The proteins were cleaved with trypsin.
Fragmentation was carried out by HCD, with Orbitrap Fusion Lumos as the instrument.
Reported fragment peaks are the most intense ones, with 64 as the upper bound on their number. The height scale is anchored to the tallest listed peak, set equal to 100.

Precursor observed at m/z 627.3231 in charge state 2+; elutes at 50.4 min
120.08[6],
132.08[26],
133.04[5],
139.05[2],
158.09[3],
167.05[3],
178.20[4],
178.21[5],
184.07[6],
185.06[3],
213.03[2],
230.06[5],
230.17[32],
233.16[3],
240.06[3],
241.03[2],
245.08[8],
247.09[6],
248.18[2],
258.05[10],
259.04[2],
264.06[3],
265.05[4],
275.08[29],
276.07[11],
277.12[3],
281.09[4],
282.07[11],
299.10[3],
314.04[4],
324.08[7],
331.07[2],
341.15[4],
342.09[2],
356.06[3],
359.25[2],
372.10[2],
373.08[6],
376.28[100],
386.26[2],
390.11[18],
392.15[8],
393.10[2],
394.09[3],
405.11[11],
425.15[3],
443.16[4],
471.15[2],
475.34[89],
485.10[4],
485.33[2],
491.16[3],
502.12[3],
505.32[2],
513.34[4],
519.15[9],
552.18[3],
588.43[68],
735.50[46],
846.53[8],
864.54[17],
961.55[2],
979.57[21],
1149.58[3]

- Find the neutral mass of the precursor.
  Multiplying (m/z − 1.00728) by 2 gives a neutral mass of 1252.632 Da.

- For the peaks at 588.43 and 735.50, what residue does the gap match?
  The residue matching the gap of 147.07 is phenylalanine (F), residue mass 147.07.

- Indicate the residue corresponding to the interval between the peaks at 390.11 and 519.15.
  Gap of 129.04 observed, consistent with residue mass 129.04 for glutamate (E).

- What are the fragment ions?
  376.28 [y1 +K(tmt)] | 475.34 [y2 +V] | 588.43 [y3 +L] | 735.50 [y4 +F] | 864.54 [y5 +E] | 979.57 [y6 +D] | 275.08 [b2 +NC(cam)] | 390.11 [b3 +D] | 519.15 [b4 +E] | 359.25 [y1-17] | 846.53 [y5-18] | 961.55 [y6-18] | 258.05 [b2-17] | 372.10 [b3-18] | 373.08 [b3-17] | 502.12 [b4-17] | 247.09 [a2] | 491.16 [a4] | 245.08 [int. DE] | 276.07 [int. C(cam)D] | 277.12 [int. EF] | 392.15 [int. DEF] | 405.11 [int. C(cam)DE] | 552.18 [int. C(cam)DEF] | 120.08 [imm(F)] | 133.04 [imm(C(cam))] | 230.17 [whole tag]

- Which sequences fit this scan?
  NC(cam)DEFLVK(tmt)
ID confidence: confident

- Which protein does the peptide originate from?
  Cytoplasmic aconitate hydratase (Aco1, P28271), residues 49 to 56.

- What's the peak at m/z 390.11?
  Ion b3 is the peak at m/z 390.11: the first 3 residues (NCD), charge 1+.

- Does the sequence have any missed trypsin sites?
  No site was missed.